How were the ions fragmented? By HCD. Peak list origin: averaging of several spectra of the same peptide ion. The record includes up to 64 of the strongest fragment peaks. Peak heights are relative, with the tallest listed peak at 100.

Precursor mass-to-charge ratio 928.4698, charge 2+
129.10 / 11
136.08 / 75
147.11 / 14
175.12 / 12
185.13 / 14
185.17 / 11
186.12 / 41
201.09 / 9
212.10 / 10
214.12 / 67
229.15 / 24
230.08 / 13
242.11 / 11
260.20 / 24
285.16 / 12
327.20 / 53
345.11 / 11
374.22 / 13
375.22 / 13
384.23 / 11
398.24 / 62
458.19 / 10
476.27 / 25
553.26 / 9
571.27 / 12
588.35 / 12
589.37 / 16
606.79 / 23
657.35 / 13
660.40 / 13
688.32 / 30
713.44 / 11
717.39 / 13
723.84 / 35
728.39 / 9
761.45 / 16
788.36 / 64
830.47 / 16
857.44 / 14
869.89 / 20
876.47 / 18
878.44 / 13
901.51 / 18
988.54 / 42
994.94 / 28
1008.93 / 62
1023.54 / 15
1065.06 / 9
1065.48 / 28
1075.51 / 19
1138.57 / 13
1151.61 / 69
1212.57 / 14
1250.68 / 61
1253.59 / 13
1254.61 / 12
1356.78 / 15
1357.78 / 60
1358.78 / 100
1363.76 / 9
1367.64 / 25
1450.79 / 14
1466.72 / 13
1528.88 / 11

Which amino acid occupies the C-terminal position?
It is lysine (K).

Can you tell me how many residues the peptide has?
16 amino acid residues.

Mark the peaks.
mz,ion
147.11,y1 +K
260.20,y2 +L
375.22,y3 +D
476.27,y4 +T
589.37,y5 +L
660.40,y6 +A
761.45,y7 +T
876.47,y8 +D
1023.54,y9 +F
1138.57,y10 +D
1253.59,y11 +D
1367.64,y12 +N
1466.72,y13 +V
129.10,y1-H2O
136.08,imm Y
1254.61,y11 13C

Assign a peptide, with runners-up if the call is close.
YLIVNDDFDTALTDLK
Conf.: 99%